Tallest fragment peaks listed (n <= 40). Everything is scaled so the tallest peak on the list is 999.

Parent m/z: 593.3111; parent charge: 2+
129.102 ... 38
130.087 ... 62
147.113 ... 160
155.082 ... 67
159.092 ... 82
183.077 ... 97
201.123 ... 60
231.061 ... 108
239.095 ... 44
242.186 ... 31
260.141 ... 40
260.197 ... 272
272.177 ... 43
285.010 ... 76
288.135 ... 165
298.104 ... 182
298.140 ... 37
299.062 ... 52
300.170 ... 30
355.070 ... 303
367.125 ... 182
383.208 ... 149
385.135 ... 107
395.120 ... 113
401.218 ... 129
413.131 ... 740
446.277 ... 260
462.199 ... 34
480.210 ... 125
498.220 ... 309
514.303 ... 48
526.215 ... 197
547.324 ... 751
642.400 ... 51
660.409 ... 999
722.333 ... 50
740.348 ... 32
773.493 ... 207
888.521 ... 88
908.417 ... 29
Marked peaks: y1 +K = 147.113, y2 +L = 260.197, y3 +W = 446.277, y4 +T = 547.324, y5 +I = 660.409, y6 +I = 773.493, y7 +D = 888.521, b2 +[Gln->pyro-Glu]-QA = 183.077, b3 +D = 298.104, b4 +D = 413.131, b5 +I = 526.215, b7 +IT = 740.348, y1-H2O = 129.102, y1-NH3 = 130.087, y2-H2O = 242.186, y5-H2O = 642.400, b4-H2O = 395.120, b7-H2O = 722.333, b8-H2O = 908.417, a2 = 155.082, a4 = 385.135, a5 = 498.220, int DD = 231.061, int TW-CO = 260.141, int WL-CO = 272.177, int TW = 288.135, int WL = 300.170, int ITW-H2O = 383.208, int ITW = 401.218, int IITW = 514.303, imm W = 159.092
Possible identities:
1) [Gln->pyro-Glu]-QADDIITWLK	99%
Calculated monoisotopic mass: 1184.6077 Da | Mass error: -0.1 ppm | Matched intensity: 86% | Bond coverage: 8 of 9 | Observed mass: 1184.608 Da | Residues the ladder does not order: Q1-A2

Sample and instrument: The study covers Spodoptera frugiperda and Trichoplusia ni. Sample details: strain: High Five; material: cells; extract: tryptic peptides, high pH reversed-phase prefractionated; method: MaxQuant Andromeda peak list, HCD FTMS. Proteolysis: trypsin. Where isotope peaks gave a fragment's charge, it was converted to its singly charged m/z.